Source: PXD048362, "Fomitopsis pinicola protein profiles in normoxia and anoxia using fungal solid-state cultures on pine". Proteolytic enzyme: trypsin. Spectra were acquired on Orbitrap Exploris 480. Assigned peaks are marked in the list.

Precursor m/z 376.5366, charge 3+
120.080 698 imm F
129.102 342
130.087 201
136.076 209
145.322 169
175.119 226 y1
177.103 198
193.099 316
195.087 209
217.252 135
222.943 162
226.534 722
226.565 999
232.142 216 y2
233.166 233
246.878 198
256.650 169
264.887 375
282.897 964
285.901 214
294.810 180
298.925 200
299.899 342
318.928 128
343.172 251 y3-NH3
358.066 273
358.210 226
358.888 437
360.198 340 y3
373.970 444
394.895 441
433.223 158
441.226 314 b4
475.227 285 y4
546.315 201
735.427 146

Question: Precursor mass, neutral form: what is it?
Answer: 1126.588 Da, calculated as (m/z − 1.00728) × 3.

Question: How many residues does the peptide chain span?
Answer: Peptide length = 10 residues.

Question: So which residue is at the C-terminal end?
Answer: R (arginine).

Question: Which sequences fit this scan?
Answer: {"VFHGVLDQGR": "99%"}

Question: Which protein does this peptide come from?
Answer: PCI-domain-containing protein (DAEQUDRAFT_709680, A0A165QSM8, Daedalea quercina), residues 387 to 396; the same sequence is also encoded elsewhere (other genes: 1).

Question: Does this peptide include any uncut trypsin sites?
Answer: The peptide contains none.

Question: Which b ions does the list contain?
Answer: b4.

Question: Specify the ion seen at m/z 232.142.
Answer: m/z 232.142 is assigned as y2, that is, the last 2 residues (GR), charge 1+.